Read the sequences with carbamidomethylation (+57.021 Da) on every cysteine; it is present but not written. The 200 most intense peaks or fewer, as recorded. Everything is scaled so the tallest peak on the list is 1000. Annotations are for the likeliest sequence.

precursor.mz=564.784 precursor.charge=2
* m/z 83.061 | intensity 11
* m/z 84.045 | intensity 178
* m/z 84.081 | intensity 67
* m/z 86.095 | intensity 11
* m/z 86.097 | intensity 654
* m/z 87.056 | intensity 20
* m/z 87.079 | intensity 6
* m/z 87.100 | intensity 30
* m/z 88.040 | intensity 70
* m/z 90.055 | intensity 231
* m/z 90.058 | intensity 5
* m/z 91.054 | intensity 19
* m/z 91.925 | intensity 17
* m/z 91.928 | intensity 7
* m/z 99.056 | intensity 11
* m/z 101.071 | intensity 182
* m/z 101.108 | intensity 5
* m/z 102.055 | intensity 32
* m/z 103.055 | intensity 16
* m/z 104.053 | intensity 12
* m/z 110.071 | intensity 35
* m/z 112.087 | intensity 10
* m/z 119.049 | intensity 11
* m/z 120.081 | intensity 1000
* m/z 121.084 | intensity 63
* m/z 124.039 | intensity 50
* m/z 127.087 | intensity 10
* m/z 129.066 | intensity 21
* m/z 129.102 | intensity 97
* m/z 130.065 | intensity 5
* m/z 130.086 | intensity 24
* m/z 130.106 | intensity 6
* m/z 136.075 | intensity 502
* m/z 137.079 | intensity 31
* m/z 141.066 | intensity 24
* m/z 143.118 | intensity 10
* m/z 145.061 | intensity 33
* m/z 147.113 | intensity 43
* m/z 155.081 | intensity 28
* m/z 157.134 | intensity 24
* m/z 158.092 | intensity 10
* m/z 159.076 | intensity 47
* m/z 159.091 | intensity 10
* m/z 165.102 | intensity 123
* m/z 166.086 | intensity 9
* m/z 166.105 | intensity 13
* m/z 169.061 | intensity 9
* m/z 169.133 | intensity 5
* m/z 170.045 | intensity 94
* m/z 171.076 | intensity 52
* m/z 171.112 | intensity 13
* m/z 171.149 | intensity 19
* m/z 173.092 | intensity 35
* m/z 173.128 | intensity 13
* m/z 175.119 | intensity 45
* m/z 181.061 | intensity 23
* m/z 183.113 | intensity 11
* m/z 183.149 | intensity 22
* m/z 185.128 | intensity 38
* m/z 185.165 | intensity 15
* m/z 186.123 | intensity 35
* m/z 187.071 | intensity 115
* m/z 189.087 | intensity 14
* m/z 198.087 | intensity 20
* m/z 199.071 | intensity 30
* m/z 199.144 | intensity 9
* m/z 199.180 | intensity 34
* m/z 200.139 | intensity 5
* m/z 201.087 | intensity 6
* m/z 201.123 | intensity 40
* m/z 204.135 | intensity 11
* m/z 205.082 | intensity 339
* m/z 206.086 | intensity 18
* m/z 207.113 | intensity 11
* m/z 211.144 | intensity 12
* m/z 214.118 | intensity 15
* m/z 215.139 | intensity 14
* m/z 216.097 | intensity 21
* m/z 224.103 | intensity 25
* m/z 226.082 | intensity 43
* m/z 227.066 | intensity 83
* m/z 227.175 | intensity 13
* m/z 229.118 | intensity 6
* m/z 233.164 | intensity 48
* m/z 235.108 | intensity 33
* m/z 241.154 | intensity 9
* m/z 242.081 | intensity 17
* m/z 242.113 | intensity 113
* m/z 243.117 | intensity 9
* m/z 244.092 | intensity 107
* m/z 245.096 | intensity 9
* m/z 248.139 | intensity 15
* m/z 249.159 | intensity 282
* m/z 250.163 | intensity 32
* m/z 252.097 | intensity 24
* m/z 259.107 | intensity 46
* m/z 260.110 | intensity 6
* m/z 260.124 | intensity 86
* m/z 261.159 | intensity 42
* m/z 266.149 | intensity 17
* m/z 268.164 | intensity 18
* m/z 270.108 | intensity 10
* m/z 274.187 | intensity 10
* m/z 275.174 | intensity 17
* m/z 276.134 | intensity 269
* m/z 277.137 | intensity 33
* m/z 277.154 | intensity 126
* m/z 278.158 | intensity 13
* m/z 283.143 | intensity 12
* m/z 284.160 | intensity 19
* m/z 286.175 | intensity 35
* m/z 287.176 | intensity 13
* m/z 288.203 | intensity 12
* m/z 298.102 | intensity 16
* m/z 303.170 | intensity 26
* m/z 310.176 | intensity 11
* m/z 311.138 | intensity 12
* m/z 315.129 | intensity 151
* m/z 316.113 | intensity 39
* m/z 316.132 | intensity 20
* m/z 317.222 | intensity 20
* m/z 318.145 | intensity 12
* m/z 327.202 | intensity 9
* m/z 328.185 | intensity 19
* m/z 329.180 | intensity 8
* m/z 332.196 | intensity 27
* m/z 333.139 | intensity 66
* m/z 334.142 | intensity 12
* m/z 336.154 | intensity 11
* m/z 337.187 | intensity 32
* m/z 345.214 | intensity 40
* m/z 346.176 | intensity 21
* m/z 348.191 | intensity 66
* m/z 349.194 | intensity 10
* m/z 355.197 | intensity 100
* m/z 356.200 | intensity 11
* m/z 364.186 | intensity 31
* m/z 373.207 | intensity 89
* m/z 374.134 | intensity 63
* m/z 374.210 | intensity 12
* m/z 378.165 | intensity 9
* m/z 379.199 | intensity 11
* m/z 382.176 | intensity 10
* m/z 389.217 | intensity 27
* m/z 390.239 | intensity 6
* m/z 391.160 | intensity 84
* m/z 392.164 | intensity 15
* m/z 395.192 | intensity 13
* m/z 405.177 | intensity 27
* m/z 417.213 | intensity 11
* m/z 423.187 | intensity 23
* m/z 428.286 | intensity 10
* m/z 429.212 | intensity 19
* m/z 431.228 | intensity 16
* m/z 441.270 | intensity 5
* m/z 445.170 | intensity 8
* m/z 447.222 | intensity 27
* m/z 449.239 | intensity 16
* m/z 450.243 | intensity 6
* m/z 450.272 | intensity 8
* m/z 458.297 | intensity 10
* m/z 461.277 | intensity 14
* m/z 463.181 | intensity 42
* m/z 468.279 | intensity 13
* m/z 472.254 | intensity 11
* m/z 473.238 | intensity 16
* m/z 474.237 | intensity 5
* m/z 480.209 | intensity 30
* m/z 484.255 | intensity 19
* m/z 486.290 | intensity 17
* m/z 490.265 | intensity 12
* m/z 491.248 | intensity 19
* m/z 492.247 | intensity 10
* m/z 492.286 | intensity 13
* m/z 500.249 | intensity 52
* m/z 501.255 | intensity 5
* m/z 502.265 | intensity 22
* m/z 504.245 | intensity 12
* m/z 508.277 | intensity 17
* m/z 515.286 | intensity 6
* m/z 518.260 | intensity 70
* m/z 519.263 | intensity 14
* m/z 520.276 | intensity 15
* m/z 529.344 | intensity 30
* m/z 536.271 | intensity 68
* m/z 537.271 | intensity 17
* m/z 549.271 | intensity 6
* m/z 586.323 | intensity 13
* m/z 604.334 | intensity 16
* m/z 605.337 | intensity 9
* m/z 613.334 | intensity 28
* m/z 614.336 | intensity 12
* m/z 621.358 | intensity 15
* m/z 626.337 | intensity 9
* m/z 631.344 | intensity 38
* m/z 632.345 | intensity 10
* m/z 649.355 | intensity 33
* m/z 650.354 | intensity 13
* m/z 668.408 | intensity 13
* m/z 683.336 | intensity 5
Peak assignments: 84.045 -> imm. Q-NH3; 86.097 -> imm. L/I; 87.100 -> imm. L/I+i; 88.040 -> imm. D; 90.055 -> y1; 101.071 -> imm. Q; 120.081 -> imm. F; 121.084 -> imm. F+i; 136.075 -> imm. Y; 137.079 -> imm. Y+i; 155.081 -> int(TA-H2O); 157.134 -> int(AL-CO); 171.076 -> int(ST-H2O); 173.092 -> int(TA); 173.128 -> int(LS-CO); 183.113 -> int(LS-H2O); 185.128 -> int(AL); 187.071 -> y2-H2O; 189.087 -> int(ST); 201.123 -> int(LS); 205.082 -> y2; 206.086 -> y2+i; 216.097 -> int(QD-CO); 233.164 -> int(LF-CO); 242.113 -> int(STA-H2O); 243.117 -> int(STA-H2O)+i; 244.092 -> int(QD); 245.096 -> int(QD)+i; 248.139 -> int(FQ-CO); 249.159 -> a2; 250.163 -> a2+i; 260.124 -> int(STA); 261.159 -> int(LF); 268.164 -> int(TAL-H2O); 276.134 -> int(FQ); 277.137 -> int(FQ)+i; 277.154 -> b2; 278.158 -> b2+i; 286.175 -> int(TAL); 287.176 -> int(TAL)+i; 315.129 -> y3-H2O; 316.113 -> y3-NH3; 316.132 -> y3-H2O+i; 332.196 -> int(ALF); 333.139 -> y3; 334.142 -> y3+i; 346.176 -> b3-H2O; 364.186 -> b3; 373.207 -> int(LSTA); 374.210 -> int(LSTA)+i; 389.217 -> int(LFQ); 391.160 -> int(FQD); 392.164 -> int(FQD)+i; 447.222 -> b4-H2O; 463.181 -> y4-NH3; 480.209 -> y4; 504.245 -> int(LFQD); 508.277 -> a5; 518.260 -> b5-H2O; 519.263 -> b5-H2O+i; 536.271 -> b5; 537.271 -> b5+i; 621.358 -> a6; 631.344 -> b6-H2O; 632.345 -> b6-H2O+i; 649.355 -> b6; 650.354 -> b6+i
Best candidate: YLSTALFQDA
Confidence in the match: 99%
Other possibilities: none close
Explained intensity: 68%
Protein's organism: Acetivibrio thermocellus
Order taken from the database: Y1-L2, T4-A5

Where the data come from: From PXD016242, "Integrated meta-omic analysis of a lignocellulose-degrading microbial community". Sample conditions: organism: SEM1b microbial consortium (Ruminiclostridium thermocellum, Coprothermobacter proteolyticus, Methanothermobacter thermautotrophicus and others); material: cells from culture; medium: spruce cellulose medium; time: 13 h. Digested with trypsin. Measured on Q Exactive (HCD).